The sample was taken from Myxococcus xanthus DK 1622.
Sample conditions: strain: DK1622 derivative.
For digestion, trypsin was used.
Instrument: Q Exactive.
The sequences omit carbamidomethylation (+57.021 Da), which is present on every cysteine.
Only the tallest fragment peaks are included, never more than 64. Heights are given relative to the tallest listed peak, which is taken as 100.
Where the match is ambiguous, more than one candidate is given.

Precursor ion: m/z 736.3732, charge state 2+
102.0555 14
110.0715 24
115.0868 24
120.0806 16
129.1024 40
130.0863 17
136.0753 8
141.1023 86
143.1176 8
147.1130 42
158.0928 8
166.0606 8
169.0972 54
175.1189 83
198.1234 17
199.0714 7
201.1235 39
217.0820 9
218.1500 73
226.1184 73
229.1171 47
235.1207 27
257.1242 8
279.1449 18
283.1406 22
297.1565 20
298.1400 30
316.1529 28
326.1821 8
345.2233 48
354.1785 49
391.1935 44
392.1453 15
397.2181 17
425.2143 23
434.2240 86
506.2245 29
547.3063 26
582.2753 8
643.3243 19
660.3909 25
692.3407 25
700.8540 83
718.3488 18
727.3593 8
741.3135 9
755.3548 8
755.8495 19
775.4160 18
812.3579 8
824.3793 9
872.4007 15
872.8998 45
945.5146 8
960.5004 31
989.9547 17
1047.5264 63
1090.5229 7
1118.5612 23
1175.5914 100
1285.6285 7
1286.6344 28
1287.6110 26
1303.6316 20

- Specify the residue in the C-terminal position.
  Lysine, symbol K.

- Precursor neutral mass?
  1470.732 Da. Working: subtract the proton mass 1.00728 from the m/z, then multiply by 2.

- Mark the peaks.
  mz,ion
147.1130,y1 +K
218.1500,y2 +A
434.2240,y4 +SE
547.3063,y5 +I
660.3909,y6 +L
775.4160,y7 +D
960.5004,y9 +GQ
1047.5264,y10 +S
1118.5612,y11 +A
1175.5914,y12 +G
1303.6316,y13 +Q
700.8540,y14^2 +P
169.0972,b2 +AP
297.1565,b3 +Q
354.1785,b4 +G
425.2143,b5 +A
812.3579,b9
129.1024,y1-18
130.0863,y1-17
201.1235,y2-17
1285.6285,y13-18
1286.6344,y13-17
643.3243,y13-18^2
692.3407,y14-17^2
279.1449,b3-18
141.1023,a2
326.1821,a4
397.2181,a5
727.3593,prec-18^2
198.1234,PQ-28 internal
199.0714,SE-18 internal
217.0820,SE internal
226.1184,PQ internal
229.1171,DL internal
257.1242,QGA internal
283.1406,PQG internal
102.0555,imm E

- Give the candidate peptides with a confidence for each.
  APQGASGQDLISEAK, very high

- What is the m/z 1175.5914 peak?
  At m/z 1175.5914: y12, corresponding to the last 12 residues (GASGQDLISEAK), charge 1+.

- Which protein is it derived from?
  Transcription-repair-coupling factor (mfd, O52236), residues 1173 to 1187.

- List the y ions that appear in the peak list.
  y1, y2, y4, y5, y6, y7, y9, y10, y11, y12, y13 and y14.